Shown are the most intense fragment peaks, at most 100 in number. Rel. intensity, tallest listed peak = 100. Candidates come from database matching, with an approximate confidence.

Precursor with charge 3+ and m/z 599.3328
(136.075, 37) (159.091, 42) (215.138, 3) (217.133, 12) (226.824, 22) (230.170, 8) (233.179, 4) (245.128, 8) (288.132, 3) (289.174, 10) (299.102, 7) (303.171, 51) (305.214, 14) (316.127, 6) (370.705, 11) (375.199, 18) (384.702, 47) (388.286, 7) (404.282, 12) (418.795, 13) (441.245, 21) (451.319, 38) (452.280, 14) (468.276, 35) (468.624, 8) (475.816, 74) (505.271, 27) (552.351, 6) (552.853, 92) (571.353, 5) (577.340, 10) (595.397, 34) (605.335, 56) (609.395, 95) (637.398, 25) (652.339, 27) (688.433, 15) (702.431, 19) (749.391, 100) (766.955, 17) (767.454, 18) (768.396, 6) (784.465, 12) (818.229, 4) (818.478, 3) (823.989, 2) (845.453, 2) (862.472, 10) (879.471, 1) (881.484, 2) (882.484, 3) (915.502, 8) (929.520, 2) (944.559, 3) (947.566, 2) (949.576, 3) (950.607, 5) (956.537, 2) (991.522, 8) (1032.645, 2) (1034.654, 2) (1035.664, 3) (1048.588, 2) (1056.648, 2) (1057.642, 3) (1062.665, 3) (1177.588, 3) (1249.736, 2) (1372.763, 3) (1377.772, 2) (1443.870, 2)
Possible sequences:
- (tmtpro)-YHYLMFWK(tmtpro) | 99%
PTMs: a TMTpro tag on the N-terminus and a TMTpro tag on K8
Formula: C77[13C]14H128N14[15N]4O17S
Calculated mass: 1794.9777 Da
Bond coverage: 7 of 7
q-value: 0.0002
Organism: Bdellovibrio bacteriovorus
Peak labels: 136.08 is Y immonium; 159.09 is W immonium; 303.17 is b2²⁺; 305.21 is intact tag; 384.70 is b3²⁺; 441.25 is b4²⁺; 451.32 is y1; 468.28 is b1; 577.34 is a2; 605.34 is b2; 637.40 is y2; 768.40 is b3; 784.47 is y3; 881.48 is b4; 915.50 is y4

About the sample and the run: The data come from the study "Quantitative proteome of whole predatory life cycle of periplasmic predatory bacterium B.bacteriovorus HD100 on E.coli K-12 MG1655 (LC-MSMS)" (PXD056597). The sample originates from Bdellovibrio bacteriovorus HD100. Experimental condition: strain: HD100 and K-12 MG1655; material: cell pellet; genotype: wild type; medium: Ca/HEPES buffer. For digestion, trypsin was used. MS/MS acquired on Orbitrap Fusion Lumos.